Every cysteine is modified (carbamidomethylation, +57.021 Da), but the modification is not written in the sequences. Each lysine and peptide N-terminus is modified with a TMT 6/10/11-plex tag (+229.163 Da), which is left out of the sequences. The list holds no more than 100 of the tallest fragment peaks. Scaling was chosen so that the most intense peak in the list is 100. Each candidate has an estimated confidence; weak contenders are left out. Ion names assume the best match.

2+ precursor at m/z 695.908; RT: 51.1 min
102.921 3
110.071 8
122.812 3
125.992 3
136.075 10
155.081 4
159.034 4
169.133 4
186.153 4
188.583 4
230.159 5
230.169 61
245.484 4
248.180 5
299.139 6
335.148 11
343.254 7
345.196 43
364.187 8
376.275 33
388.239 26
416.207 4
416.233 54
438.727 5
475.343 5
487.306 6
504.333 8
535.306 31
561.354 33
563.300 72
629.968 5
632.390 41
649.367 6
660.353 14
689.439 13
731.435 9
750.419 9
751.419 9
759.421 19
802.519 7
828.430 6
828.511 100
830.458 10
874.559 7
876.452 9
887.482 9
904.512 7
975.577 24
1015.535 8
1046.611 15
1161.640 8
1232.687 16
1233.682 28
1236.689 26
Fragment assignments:
376.275,y(1) +K
504.333,y(2) +Q
561.354,y(3) +G
632.390,y(4) +A
828.511,y(6) +PV
975.577,y(7) +F
1046.611,y(8) +A
345.196,b(1) +D
416.233,b(2) +A
563.300,b(3) +F
660.353,b(4) +P
759.421,b(5) +V
830.458,b(6) +A
887.482,b(7) +G
1015.535,b(8) +Q
487.306,y(2)-NH3
388.239,a(2)
535.306,a(3)
230.169,whole tag
Suggested sequence: DAFPVAGQK
Estimated confidence: confident
Theoretical neutral mass: 1389.8022 Da
Measured neutral mass: 1389.801 Da
Residues whose order the peaks leave open: none

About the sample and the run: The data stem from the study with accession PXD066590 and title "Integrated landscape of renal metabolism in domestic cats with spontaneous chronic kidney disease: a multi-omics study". Biological source: Felis catus. Experimental condition: material: kidney medulla. Cleaved with trypsin. Instrument for these spectra: Orbitrap Fusion Lumos.